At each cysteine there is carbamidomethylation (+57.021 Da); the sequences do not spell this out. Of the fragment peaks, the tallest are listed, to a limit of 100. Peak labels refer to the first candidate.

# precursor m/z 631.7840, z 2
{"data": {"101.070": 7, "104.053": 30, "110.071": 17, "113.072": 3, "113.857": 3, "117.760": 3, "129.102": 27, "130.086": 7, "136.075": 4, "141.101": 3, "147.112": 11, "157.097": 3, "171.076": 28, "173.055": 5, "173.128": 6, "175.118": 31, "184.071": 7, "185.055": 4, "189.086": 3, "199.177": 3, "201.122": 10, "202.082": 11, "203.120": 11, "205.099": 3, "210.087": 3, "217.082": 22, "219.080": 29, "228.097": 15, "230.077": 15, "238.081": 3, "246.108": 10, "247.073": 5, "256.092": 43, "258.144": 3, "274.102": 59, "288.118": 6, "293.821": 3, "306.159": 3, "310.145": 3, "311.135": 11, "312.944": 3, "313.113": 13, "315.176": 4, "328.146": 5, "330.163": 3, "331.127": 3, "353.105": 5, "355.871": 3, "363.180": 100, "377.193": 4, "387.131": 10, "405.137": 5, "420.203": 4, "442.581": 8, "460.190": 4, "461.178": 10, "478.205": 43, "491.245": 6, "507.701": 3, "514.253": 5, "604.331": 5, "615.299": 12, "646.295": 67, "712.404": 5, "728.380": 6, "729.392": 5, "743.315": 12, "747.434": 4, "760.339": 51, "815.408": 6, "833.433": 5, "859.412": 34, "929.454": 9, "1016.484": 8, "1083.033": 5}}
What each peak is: M immonium = 104.053 | H immonium = 110.071 | y(1) = 175.118 | a(2) = 219.080 | b(2) = 247.073 | y(2) = 306.159 | y(3) = 377.193 | y(4) = 514.253 | y(5) = 615.299 | y(6) = 728.380 | y(7) = 815.408 | y(8) = 929.454 | y(9) = 1016.484
Rank 1: DMSNSLTHAMR - almost certain, 99%
Theoretical neutral mass: 1261.5543 Da; Error: -0.7 ppm; Share of listed intensity explained: 18%; Cleavages seen: 9 of 10; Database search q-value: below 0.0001; Residues the ladder does not order: D1-M2

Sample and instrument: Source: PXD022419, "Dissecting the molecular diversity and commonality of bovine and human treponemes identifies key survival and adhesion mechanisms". Sample conditions: material: cell pellet. The proteins underwent trypsin digestion. Note that the instrument was Q Exactive.